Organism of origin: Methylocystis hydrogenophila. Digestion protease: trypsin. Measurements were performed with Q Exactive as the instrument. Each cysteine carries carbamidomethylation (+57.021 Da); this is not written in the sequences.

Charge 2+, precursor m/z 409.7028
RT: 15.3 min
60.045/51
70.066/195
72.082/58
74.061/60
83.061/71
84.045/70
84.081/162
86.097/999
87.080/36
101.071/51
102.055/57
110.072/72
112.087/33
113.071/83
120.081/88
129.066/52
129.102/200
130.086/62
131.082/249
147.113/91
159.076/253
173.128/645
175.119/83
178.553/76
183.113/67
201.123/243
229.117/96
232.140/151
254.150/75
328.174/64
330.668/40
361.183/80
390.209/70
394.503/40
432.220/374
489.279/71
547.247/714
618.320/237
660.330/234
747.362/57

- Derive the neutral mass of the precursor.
  817.391 Da. Working: subtract the proton mass 1.00728 from the m/z, then multiply by 2.

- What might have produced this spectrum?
  ASLDAEGR (secure)

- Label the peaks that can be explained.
    175.119 y1
  232.140 y2
  361.183 y3
  432.220 y4
  547.247 y5
  660.330 y6
  330.668 y6(2+)
  747.362 y7
  159.076 b2
  254.150 b3-H2O
  131.082 a2
  173.128 int(SL-CO)
  183.113 int(SL-H2O)
  201.123 int(SL)
  229.117 int(LD)
  60.045 immonium S
  84.045 immonium E-H2O
  86.097 immonium L/I
  102.055 immonium E
  112.087 immonium R-NH3

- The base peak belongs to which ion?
  That's immonium L/I at m/z 86.097, in other words the immonium ion of leucine or isoleucine.

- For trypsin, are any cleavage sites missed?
  None were missed.

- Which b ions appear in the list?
  b2.

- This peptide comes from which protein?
  Tryptophan synthase alpha chain (trpA, A0ABX6ELJ0, Methylocystis rosea), residues 243 to 250.